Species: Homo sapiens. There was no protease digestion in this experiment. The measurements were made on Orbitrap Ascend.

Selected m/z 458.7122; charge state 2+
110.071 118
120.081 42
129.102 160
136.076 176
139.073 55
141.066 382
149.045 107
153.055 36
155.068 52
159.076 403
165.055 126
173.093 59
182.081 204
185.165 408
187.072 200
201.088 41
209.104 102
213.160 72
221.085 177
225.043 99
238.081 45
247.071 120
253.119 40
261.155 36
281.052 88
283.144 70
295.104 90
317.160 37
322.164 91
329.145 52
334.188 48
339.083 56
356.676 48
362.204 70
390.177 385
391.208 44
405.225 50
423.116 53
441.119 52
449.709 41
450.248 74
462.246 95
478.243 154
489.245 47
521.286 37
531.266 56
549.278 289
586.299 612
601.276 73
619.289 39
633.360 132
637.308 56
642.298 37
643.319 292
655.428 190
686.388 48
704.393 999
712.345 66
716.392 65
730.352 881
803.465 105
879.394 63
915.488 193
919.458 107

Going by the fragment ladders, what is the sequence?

The neutral mass calculated from the precursor m/z 458.7122 and charge 2+ is 915.410 Da.

y ladder, starting at 19.018 for water plus a proton, read from the C-terminus:
y1 182.081: +163.063 = Y
y2 253.119: +71.038 = A
y3 390.177: +137.058 = H
y4 489.245: +99.068 = V
y5 586.299: +97.054 = P
y6 643.319: +57.020 = G
y7 730.352: +87.033 = S
Gap between the last y ion and the whole peptide (MH+): 186.07 = a gap that fits W, or A + D, or E + G (order open)

These singly charged ions give only part of the sequence: <186.07>SGPVHAY.

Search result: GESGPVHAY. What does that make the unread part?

GE weighs 186.064, for the gap of 186.07.
Its calculated mass is 915.409 Da, and the precursor gives 915.410.

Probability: 99%
Assignments: y1 = 182.08, y2 = 253.12, y3 = 390.18, y4 = 489.25, y5 = 586.30, y6 = 643.32, y6++ = 322.16, y7 = 730.35, b2 = 187.07, y7-H2O = 712.35, y7-H2O++ = 356.68, a2 = 159.08, precursor-H2O++ = 449.71, int PVH = 334.19, int GPVH = 391.21, int PVHA = 405.23, imm H = 110.07, imm Y = 136.08